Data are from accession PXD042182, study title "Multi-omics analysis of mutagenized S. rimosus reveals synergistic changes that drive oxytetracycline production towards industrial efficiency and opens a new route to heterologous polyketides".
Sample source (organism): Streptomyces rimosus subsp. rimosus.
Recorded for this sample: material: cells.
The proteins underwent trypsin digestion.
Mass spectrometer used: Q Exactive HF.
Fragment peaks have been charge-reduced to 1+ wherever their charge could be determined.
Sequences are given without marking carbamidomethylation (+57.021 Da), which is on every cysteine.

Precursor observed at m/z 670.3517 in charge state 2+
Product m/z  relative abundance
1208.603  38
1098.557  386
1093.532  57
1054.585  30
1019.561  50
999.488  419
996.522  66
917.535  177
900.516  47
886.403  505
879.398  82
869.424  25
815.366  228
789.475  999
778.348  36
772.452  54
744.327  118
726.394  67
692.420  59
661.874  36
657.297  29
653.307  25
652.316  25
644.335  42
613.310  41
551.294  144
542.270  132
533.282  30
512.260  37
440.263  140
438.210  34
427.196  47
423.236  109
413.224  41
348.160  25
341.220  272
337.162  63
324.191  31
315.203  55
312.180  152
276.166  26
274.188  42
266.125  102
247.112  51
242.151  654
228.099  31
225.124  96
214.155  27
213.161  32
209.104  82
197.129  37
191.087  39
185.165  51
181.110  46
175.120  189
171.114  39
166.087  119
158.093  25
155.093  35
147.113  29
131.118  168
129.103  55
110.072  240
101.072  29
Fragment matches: immonium Q = 101.07, immonium H = 110.07, y1-NH3+ = 158.09, y1+ = 175.12, VI-CO internal = 185.17, VI internal = 213.16, a2+ = 214.16, b2-NH3+ = 225.12, b2+ = 242.15, y2+ = 276.17, b3-NH3+ = 324.19, b3+ = 341.22, y3+ = 413.22, y4+ = 542.27, y5+ = 657.30, y6+ = 744.33, y7+ = 815.37, y8+ = 886.40, y9+ = 999.49, y10+ = 1098.56, y11-H2O+ = 1208.60
First choice: LQVIAASDEHTR
Est. probability: 0.99
Mods: none; Molecular formula: C56H94N18O20; Precursor neutral mass: 1338.689 Da